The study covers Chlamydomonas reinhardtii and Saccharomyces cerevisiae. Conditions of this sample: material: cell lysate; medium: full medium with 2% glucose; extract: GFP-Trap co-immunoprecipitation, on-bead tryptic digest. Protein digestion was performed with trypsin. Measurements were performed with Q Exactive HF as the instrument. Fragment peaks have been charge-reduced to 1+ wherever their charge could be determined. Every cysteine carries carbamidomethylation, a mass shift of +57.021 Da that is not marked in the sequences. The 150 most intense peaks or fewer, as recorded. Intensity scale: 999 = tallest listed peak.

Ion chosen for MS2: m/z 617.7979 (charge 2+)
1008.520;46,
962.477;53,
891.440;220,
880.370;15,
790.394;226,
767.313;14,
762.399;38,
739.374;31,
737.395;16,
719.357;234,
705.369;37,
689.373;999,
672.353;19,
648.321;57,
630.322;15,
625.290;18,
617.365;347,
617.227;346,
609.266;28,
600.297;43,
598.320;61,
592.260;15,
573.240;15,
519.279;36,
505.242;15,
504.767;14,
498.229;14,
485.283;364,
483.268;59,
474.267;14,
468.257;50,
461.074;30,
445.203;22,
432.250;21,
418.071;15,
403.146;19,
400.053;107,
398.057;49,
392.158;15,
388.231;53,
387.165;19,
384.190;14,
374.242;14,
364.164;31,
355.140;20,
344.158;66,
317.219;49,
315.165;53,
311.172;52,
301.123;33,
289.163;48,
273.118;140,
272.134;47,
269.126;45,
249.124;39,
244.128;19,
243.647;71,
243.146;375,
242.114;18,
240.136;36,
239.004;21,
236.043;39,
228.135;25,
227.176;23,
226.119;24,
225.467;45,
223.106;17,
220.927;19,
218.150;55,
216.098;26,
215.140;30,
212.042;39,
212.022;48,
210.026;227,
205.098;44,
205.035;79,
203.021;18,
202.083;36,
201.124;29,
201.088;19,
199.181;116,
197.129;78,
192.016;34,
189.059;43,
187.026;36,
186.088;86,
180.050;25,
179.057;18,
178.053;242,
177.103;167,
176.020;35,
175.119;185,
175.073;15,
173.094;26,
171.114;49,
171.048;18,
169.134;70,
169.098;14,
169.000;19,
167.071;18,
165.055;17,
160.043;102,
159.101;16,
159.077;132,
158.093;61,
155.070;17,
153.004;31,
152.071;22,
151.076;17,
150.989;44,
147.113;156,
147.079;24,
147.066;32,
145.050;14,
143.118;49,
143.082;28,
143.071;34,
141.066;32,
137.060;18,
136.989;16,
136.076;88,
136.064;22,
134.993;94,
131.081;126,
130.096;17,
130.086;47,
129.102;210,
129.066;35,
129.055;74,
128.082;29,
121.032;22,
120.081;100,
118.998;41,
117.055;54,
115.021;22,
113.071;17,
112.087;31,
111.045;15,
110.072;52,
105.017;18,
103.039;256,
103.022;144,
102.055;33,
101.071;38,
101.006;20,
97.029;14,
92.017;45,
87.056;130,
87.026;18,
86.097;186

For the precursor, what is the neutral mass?
Mass (neutral) 1233.581 Da, computed as (m/z − 1.00728) × 2.

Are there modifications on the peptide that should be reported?
No, none to report.

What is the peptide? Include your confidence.
1. SANATAAESDVAK [almost certain]

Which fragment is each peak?
imm N 87.056, imm E 102.055, y1-H2O 129.102, y1-NH3 130.086, a2 131.081, b2-H2O 141.066, y1 147.113, b2 159.077, y2-NH3 201.124, y2 218.150, b3 273.118, y3 317.219, b4 344.158, y4 432.250, b5 445.203, b6-H2O 498.229, y5 519.279, y6 648.321, y7 719.357, y8 790.394, y9 891.440, y10 962.477

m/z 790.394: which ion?
m/z 790.394 is assigned as y8, that is, the last 8 residues (AAESDVAK), charge 1+.

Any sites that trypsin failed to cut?
It has none.

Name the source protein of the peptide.
Large ribosomal subunit protein uL13A (RPL16A, P26784, Saccharomyces cerevisiae), residues 180 to 192.